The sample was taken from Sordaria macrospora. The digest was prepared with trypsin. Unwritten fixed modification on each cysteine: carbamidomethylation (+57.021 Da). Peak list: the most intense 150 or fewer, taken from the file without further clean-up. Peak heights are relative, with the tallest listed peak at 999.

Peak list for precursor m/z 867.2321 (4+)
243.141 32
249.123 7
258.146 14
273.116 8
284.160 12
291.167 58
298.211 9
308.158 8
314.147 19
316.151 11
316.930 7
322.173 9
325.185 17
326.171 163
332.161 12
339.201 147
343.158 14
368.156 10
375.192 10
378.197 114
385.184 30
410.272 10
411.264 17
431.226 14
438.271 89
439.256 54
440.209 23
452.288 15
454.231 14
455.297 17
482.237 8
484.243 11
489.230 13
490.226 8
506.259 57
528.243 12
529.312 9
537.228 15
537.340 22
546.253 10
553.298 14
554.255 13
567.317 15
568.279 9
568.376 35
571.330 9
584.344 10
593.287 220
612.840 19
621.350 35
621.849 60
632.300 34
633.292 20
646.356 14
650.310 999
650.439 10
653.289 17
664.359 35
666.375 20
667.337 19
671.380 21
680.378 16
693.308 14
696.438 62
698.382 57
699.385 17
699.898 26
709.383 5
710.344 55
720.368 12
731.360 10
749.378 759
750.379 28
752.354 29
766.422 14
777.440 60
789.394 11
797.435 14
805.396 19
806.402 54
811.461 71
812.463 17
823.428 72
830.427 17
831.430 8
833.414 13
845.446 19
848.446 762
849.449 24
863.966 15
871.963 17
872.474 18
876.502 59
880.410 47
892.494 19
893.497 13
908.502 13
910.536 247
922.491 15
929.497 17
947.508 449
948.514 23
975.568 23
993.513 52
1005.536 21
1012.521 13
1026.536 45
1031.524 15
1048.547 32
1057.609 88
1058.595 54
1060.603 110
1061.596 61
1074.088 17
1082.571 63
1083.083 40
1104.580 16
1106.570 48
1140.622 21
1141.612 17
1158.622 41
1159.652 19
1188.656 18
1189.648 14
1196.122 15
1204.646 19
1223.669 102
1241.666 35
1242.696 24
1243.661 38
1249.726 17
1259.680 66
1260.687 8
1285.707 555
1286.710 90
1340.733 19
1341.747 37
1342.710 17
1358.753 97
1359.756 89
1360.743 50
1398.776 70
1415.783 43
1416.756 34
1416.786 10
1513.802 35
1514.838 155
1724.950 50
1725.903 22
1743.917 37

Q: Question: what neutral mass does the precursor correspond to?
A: 3464.899 Da [(m/z − 1.00728) × 4].

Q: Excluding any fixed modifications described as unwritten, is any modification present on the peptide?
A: Negative.

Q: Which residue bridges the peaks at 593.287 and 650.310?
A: The observed gap, 57.023, agrees with the residue mass of glycine (G), 57.021.

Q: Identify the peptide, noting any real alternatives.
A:
1. LVNKLQDVFTTVGVNNPIDLPQIVVVGSQSSGK [99%]

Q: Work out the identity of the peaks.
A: 249.123: internal FT; 258.146: internal TVG; 273.116: internal GSQ; 291.167: y3; 298.211: internal VVV; 325.185: internal NPI; 326.171: internal PID; 339.201: internal LPQ; 343.158: internal QDV; 375.192: y8++; 378.197: y4; 385.184: internal GVNN; 438.271: b4-NH3; 439.256: internal PIDL; 452.288: internal LPQI; 454.231: internal DLPQ; 455.297: b4; 489.230: y5-NH3; 490.226: internal QDVF; 506.259: y5; 529.312: b9++; 537.340: internal PQIVV; 568.376: b5; 593.287: y6; 621.350: b11-H2O++; 621.849: b11-NH3++; 632.300: y7-H2O; 633.292: y7-NH3; 650.310: y7; 671.380: b12-NH3++; 696.438: b6; 699.898: y14++; 731.360: y8-H2O; 749.378: y8; 750.379: y8 13C; 811.461: b7; 812.463: b7 13C; 830.427: y9-H2O; 831.430: y9-H2O 13C; 848.446: y9; 849.449: y9 13C; 871.963: b16++; 910.536: b8; 929.497: y10-H2O; 947.508: y10; 948.514: y10 13C; 1057.609: b9; 1060.603: y11; 1082.571: b20-NH3++; 1140.622: b10-H2O; 1188.656: y12; 1196.122: y24-H2O++; 1241.666: b11-H2O; 1242.696: b11-NH3; 1259.680: b11; 1260.687: b11 13C; 1285.707: y13; 1286.710: y13 13C; 1340.733: b12-H2O; 1341.747: b12-NH3; 1358.753: b12; 1359.756: b12 13C; 1398.776: y14; 1415.783: b13; 1416.786: b13 13C; 1513.802: y15; 1514.838: b14; 1724.950: b16-H2O; 1725.903: b16-NH3